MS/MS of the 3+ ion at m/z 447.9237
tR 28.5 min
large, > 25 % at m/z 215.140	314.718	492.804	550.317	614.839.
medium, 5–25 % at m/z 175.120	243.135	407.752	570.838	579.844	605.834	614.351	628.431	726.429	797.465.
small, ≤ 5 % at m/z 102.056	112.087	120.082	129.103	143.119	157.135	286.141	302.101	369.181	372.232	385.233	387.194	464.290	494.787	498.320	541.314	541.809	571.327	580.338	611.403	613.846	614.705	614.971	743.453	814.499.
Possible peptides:
* IEDGIADLLARR (99%)
Modified residues: none; Elemental formula: C57H100N18O19; Error: +6.0 ppm; Protein: endopeptidase La (DEACI_0412, A0A8S0WL26); Protein positions: 92-103; Organism: Acididesulfobacillus acetoxydans; Measured neutral mass: 1340.749 Da; Order not shown by the fragments: L8-R11
Annotation:
ion	m/z
imm. E	102.056
imm. R-NH3	112.087
y1	175.120
a2	215.140
b2	243.135
int. DGI	286.141
int. EDG	302.101
y5++	314.718
y6++	372.232
y3-NH3	385.233
y7++	407.752
y8++	464.290
y9++	492.804
y4-NH3	498.320
y10-H2O++	541.314
y10-NH3++	541.809
y10++	550.317
y11-H2O++	605.834
y5-NH3	611.403
y11++	614.839
y5	628.431
y6-NH3	726.429
y6	743.453
y7-NH3	797.465
y7	814.499

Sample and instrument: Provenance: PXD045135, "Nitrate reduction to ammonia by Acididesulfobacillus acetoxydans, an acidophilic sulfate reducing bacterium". Species of origin: Acididesulfobacillus acetoxydans. Conditions of this sample: strain: DSM 29876; material: cells; medium: anoxic basal medium with glycerol and yeast extract; time: mid-exponential phase; treatment: sulfate as electron acceptor (20 mM sulfate). Peptides were generated by digestion with trypsin. The spectra come from Orbitrap Exploris 480, and fragmentation was by HCD.